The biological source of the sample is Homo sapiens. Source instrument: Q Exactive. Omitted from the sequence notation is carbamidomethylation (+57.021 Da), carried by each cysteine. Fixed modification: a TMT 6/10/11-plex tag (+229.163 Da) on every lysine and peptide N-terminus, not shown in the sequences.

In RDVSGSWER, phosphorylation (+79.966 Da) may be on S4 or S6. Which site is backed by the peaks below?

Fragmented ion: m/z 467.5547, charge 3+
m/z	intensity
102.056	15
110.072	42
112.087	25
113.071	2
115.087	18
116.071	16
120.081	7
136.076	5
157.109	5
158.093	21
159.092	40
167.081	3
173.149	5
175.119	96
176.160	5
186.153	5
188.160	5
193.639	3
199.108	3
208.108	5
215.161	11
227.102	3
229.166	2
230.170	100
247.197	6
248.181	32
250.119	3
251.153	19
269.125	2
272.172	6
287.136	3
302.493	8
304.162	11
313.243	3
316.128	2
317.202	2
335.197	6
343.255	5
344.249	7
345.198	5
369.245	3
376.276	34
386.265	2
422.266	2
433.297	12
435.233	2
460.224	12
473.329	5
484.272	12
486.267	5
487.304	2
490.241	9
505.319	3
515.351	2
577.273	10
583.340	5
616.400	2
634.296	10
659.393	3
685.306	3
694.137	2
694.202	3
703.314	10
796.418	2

The peptide is RDVS[Phospho]GSWER, with the modification on S4. S4 accounts for y4 at 577.273 and y5 at 634.296, which S6 cannot do.

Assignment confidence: 99%
Peak annotations: {"imm. E": 102.056, "imm. R-NH3": 112.087, "y1-H2O": 157.109, "y1-NH3": 158.093, "imm. W": 159.092, "y1": 175.119, "b1++": 193.639, "intact tag": 230.170, "b2++": 251.153, "y2-NH3": 287.136, "y2": 304.162, "b4-H3PO4++": 335.197, "b2-NH3": 484.272, "y3": 490.241, "y4": 577.273, "b3-NH3": 583.340, "y5": 634.296, "y6-H3PO4": 703.314}